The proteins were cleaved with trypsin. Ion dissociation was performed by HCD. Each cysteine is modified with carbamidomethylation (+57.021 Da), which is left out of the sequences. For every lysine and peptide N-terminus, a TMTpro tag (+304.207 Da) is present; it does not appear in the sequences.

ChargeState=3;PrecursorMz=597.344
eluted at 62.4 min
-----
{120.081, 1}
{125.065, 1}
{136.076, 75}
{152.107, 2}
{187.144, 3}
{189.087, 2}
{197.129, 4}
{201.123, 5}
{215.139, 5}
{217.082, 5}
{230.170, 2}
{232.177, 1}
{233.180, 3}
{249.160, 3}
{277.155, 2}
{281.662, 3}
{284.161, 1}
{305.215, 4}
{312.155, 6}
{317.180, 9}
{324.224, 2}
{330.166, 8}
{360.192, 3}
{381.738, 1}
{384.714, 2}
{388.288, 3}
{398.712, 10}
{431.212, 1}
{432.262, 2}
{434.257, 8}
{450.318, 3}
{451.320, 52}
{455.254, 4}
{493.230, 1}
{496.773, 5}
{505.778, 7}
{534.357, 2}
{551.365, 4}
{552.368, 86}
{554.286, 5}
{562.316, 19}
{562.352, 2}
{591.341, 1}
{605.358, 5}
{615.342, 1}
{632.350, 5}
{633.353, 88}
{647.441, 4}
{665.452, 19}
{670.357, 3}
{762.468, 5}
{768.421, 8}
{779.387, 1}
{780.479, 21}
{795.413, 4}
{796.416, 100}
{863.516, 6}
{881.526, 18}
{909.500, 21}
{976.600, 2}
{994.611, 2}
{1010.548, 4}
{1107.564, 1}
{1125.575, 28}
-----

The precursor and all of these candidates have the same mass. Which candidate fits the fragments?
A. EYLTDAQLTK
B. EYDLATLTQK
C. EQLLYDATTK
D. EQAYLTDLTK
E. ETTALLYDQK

D fits best.

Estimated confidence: 99%
Ion assignments: 136.076 -> imm. Y, 187.144 -> int(LT-CO), 189.087 -> int(TD-CO), 197.129 -> int(LT-H2O), 215.139 -> int(LT), 217.082 -> int(TD), 249.160 -> int(YL-CO), 277.155 -> int(YL), 305.215 -> tag ion, 312.155 -> int(LTD-H2O), 324.224 -> y3-H2O 2+, 330.166 -> int(LTD), 381.738 -> y4-H2O 2+, 431.212 -> int(TDLT), 432.262 -> y5-H2O 2+, 434.257 -> b1, 451.320 -> y1, 493.230 -> int(YLTD), 534.357 -> y2-H2O, 552.368 -> y2, 562.316 -> b2, 591.341 -> p-H2O 3+, 605.358 -> a3, 615.342 -> b3-H2O, 633.353 -> b3, 647.441 -> y3-H2O, 665.452 -> y3, 762.468 -> y4-H2O, 768.421 -> a4, 779.387 -> b4-NH3, 780.479 -> y4, 796.416 -> b4, 863.516 -> y5-H2O, 881.526 -> y5, 909.500 -> b5, 976.600 -> y6-H2O, 994.611 -> y6, 1010.548 -> b6, 1107.564 -> b7-H2O, 1125.575 -> b7